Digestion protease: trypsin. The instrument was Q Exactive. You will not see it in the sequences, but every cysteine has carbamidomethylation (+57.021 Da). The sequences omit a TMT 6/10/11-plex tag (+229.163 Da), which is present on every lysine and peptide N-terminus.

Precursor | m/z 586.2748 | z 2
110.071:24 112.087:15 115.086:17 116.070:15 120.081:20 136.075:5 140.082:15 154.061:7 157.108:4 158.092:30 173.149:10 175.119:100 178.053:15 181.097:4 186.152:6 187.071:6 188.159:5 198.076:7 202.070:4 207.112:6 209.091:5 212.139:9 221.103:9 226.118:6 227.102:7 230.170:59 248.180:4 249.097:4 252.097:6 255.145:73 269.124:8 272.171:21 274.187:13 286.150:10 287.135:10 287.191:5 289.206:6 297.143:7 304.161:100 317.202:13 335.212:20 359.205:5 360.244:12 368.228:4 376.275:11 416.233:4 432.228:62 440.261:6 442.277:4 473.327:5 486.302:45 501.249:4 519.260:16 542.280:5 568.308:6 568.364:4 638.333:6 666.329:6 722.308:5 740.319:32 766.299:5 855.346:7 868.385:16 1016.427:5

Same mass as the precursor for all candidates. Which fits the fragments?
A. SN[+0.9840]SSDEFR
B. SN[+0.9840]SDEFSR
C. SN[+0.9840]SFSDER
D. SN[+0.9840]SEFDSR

C
A count of matched b and y ions gives 6 for A, 6 for B, 9 for C and 6 for D.

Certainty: high, 99%
Assignments: 112.087 R-NH3 immonium | 120.081 F immonium | 157.108 y1-H2O | 158.092 y1-NH3 | 175.119 y1 | 230.170 intact tag | 286.150 y2-H2O | 287.135 y2-NH3 | 289.206 a1 | 304.161 y2 | 317.202 b1 | 432.228 b2 | 501.249 b3-H2O | 519.260 b3 | 638.333 a4 | 666.329 b4 | 722.308 y6-H2O | 740.319 y6 | 855.346 y7 | 868.385 b6